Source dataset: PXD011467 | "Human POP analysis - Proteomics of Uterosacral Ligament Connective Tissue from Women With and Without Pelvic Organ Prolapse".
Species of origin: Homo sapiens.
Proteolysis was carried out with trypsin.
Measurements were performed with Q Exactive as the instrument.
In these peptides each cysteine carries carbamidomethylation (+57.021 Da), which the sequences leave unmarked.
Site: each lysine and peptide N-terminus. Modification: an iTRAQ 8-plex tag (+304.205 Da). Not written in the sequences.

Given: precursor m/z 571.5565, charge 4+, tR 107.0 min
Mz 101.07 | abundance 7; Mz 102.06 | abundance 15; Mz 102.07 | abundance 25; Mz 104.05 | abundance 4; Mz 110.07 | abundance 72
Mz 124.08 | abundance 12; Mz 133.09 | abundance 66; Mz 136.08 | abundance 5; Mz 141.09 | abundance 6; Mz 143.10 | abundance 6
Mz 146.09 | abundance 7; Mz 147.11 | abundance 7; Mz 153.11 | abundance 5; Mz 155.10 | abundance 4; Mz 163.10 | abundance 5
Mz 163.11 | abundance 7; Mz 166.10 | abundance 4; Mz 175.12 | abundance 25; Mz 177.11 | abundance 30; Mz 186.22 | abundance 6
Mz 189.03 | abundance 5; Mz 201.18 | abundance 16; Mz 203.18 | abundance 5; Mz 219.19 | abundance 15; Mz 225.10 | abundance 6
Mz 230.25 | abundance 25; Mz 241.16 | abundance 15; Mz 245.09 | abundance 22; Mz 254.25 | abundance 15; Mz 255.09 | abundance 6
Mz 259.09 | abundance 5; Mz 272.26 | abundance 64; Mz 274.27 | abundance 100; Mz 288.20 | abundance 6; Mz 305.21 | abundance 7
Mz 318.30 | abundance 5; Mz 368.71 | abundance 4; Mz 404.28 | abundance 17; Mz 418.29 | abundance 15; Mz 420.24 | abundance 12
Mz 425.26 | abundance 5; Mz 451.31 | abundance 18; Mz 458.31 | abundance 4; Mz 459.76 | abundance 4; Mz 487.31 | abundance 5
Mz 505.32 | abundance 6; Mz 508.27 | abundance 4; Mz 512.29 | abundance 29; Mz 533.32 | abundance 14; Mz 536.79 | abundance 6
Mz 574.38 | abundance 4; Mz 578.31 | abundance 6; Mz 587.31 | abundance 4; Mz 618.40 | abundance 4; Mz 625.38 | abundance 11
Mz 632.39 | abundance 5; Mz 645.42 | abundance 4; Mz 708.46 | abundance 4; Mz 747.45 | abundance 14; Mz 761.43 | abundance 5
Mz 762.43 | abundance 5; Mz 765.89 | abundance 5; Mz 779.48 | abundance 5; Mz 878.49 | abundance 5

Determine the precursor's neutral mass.
Neutral mass: 2282.197 Da; formula: (m/z − 1.00728) × 4.

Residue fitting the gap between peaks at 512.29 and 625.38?
The gap comes to 113.09. The residue that fits is leucine or isoleucine (L/I), residue mass 113.08.

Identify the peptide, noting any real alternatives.
ISIEMHGTLEDQLSHLR (99%)

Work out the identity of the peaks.
175.12 = y1 | 288.20 = y2 | 425.26 = y3 | 512.29 = y4 | 625.38 = y5 | 418.29 = b1 | 505.32 = b2 | 618.40 = b3 | 747.45 = b4 | 878.49 = b5 | 508.27 = b6++ | 536.79 = b7++ | 587.31 = b8++ | 765.89 = b11++ | 368.71 = y6-NH3++ | 487.31 = b2-H2O | 578.31 = b8-H2O++ | 101.07 = imm Q | 102.06 = imm E | 104.05 = imm M | 110.07 = imm H

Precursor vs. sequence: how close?
Using the theoretical m/z of 571.5572, one obtains an error of -1.2 ppm.